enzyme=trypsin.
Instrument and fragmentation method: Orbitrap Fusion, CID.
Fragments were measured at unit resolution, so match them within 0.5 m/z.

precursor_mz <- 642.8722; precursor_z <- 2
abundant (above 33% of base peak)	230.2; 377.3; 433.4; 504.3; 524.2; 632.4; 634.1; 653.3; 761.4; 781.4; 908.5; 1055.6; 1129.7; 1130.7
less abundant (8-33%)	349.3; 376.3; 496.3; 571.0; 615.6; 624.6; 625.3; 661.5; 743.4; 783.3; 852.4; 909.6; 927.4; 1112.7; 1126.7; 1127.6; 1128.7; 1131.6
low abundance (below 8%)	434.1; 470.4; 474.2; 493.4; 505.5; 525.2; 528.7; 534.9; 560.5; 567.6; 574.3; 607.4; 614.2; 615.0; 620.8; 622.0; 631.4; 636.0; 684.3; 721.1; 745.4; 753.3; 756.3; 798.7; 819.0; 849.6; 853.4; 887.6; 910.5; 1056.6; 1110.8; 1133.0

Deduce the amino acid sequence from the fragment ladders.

For precursor m/z 642.8722 and charge 2+: neutral mass 1283.730 Da.

y ladder from the C-terminus, baseline water + proton = 19.018:
y1 376.3: +357.3 = K(+229.16)
y2 433.4: +57.1 = G
y3 504.3: +70.9 = A
y4 632.4: +128.1 = Q
y5 761.4: +129.0 = E
y6 908.5: +147.1 = F
From: last y ion; to: whole peptide (MH+); difference: 376.2 = F with the terminal +229.16

b ions, from the N-terminus, starting at a proton (1.007):
b1 377.3: +376.3 = F with the terminal +229.16
b2 524.2: +146.9 = F
b3 653.3: +129.1 = E
b4 781.4: +128.1 = Q
b5 852.4: +71.0 = A
Last b ion to MH+ minus water: 414.3 = perhaps G + K(+229.16) (order unknown)

The matching peptide is [TMT6plex]-FFEQAGK[TMT6plex]; 1283.728 Da is its calculated mass.

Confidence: high
Peak identities: y1 376.3, y2 433.4, y3 504.3, y4 632.4, y5 761.4, y6 908.5, b1 377.3, b2 524.2, b3 653.3, b4 781.4, b5 852.4, y5-H2O 743.4, a1 349.3, a2 496.3, a3 625.3, p-H2O^2 634.1, y3 13C 505.5, b2 13C 525.2, b5 13C 853.4, y6 13C 909.6